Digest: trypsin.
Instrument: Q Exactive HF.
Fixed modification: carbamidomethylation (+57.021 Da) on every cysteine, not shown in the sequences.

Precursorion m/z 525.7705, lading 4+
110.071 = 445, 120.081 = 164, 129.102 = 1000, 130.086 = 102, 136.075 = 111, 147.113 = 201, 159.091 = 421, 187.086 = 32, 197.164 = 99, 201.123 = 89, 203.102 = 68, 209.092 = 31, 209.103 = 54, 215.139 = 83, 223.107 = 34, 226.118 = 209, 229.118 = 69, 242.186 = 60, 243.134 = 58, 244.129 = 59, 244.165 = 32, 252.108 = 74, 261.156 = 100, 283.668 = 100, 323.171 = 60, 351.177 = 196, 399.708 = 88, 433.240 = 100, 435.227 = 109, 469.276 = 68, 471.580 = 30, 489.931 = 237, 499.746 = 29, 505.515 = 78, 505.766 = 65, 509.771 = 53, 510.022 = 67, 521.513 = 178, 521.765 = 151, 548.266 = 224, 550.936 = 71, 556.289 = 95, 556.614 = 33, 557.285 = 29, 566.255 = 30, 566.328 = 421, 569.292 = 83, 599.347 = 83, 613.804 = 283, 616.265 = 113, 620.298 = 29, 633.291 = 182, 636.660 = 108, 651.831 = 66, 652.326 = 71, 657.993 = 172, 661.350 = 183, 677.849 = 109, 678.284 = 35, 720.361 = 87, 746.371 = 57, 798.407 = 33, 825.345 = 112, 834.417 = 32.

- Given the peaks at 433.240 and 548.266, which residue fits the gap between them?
  Observed 115.026, residue mass 115.027, matched to aspartate (D).

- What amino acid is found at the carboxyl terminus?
  Lysine, written K.

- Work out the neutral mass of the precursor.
  A neutral mass of 2099.053 Da follows from (m/z − 1.00728) × 4.

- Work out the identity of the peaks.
  - y1 +K, 147.113
- y2 +N, 261.156
- y4 +TA, 433.240
- y5 +D, 548.266
- y6 +I, 661.350
- y7 +H, 798.407
- y7(2+), 399.708
- y8(2+) +A, 435.227
- y9(2+) +E, 499.746
- y10(2+) +L, 556.289
- y11(2+) +D, 613.804
- y12(2+) +K, 677.849
- y13(3+) +L, 489.931
- y16(3+) +EM(ox)D, 620.298
- y17(3+) +L, 657.993
- b2 +KL, 242.186
- b5 +EM(ox)D, 633.291
- b6 +L, 746.371
- b11(2+), 651.831
- b12(2+) +H, 720.361
- b14(2+) +ID, 834.417
- b14(3+), 556.614
- y1-H2O, 129.102
- y1-NH3, 130.086
- y2-NH3, 244.129
- b5-CH4SO, 569.292
- b5-NH3, 616.265
- p-CH4SO(4+), 509.771
- p-NH3(4+), 521.513
- internal DL-CO, 201.123
- internal AH, 209.103
- internal LE-CO, 215.139
- internal DL, 229.118
- internal LE, 243.134
- imm(H), 110.071
- p-CH4SO(4+) iso1, 510.022
- p-NH3(4+) iso1, 521.765

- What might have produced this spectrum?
  1. KLEM(ox)DLKDLEAHIDTANK (99%)
Another precursor seems to contribute: NHVPDDFWPPQPK (3+, m/z 526.25): y2 244.165, b2 252.108, b3 351.177, y4 469.276, y5 566.328, b6 678.284, b7 825.345